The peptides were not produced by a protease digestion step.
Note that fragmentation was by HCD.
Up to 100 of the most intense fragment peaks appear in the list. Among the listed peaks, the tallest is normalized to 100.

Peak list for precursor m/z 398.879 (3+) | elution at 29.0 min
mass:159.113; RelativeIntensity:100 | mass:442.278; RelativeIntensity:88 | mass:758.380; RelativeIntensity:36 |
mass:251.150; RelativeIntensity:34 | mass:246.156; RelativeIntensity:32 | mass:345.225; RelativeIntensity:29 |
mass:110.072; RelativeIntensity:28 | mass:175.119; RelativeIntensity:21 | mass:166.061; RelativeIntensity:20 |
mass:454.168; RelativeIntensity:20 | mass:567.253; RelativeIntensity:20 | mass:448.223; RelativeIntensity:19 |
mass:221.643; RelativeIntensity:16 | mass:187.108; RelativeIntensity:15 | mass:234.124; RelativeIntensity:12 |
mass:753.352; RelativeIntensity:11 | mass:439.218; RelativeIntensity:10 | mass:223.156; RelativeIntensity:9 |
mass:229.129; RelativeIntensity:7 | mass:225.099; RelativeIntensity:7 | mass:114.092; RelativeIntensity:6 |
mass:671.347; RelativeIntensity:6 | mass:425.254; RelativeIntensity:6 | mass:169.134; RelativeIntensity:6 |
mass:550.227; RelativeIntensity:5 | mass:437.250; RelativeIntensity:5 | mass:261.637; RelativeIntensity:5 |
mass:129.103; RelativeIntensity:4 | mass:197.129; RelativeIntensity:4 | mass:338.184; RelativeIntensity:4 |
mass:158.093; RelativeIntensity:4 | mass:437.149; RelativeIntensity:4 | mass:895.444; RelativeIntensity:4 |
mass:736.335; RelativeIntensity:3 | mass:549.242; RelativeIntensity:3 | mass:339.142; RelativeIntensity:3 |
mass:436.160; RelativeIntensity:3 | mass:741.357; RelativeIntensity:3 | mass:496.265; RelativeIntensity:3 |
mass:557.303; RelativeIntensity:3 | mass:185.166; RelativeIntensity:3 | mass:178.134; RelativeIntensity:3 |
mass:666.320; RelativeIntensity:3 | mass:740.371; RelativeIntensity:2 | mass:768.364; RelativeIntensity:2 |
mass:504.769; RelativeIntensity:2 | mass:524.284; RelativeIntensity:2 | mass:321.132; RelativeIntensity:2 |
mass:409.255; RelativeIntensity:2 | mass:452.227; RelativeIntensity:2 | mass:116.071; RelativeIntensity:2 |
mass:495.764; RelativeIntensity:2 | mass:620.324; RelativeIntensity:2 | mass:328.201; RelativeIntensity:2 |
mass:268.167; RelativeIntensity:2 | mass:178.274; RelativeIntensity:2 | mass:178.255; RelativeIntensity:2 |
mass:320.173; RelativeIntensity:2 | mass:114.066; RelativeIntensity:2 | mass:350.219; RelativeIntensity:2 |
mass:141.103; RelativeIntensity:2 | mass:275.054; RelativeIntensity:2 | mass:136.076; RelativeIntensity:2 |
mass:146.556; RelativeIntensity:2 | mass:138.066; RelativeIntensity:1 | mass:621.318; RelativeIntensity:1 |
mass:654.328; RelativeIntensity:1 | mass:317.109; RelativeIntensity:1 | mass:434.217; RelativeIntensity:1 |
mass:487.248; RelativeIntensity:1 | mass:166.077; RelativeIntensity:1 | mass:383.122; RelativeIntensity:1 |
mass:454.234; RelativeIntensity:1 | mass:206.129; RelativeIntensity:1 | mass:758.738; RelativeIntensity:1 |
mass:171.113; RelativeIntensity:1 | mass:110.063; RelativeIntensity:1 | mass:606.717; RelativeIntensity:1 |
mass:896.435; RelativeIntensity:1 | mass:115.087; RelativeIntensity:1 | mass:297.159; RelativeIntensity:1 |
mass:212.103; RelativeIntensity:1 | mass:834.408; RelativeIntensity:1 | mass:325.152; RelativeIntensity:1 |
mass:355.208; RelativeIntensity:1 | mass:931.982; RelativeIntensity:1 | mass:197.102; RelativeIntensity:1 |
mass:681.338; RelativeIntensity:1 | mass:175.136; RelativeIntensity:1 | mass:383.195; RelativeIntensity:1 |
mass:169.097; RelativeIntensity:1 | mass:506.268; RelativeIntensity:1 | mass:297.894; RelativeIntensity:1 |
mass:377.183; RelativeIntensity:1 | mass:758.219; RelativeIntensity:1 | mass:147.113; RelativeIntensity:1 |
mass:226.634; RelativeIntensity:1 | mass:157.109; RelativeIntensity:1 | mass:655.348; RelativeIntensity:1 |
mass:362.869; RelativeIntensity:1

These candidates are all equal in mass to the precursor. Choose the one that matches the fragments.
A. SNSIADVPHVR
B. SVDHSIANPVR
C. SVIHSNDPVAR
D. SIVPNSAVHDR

C

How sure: 0.99
Fragment matches:
110.072  H immonium
157.109  y1-H2O
158.093  y1-NH3
159.113  a2
169.097  b2-H2O
169.134  int. PV-CO
171.113  int. VA
175.119  y1
187.108  b2
197.102  int. HS-CO
197.129  int. PV
221.643  y4^2
223.156  int. IH-CO
225.099  int. HS
229.129  y2-NH3
246.156  y2
251.150  int. IH
268.167  int. PVA
317.109  int. SND
320.173  int. IHS-H2O
321.132  int. HSN-H2O
328.201  y3-NH3
338.184  int. IHS
339.142  int. HSN
345.225  y3
350.219  int. VIH
377.183  b7^2
383.195  int. DPVA
409.255  a4
425.254  y4-NH3
437.250  b4
439.218  y8-H2O^2
442.278  y4
448.223  y8^2
452.227  int. IHSN
454.168  int. HSND
495.764  y9-H2O^2
504.769  y9^2
506.268  b5-H2O
524.284  b5
557.303  y5
654.328  y6-NH3
671.347  y6
740.371  y7-H2O
741.357  y7-NH3
753.352  b7
758.380  y7
895.444  y8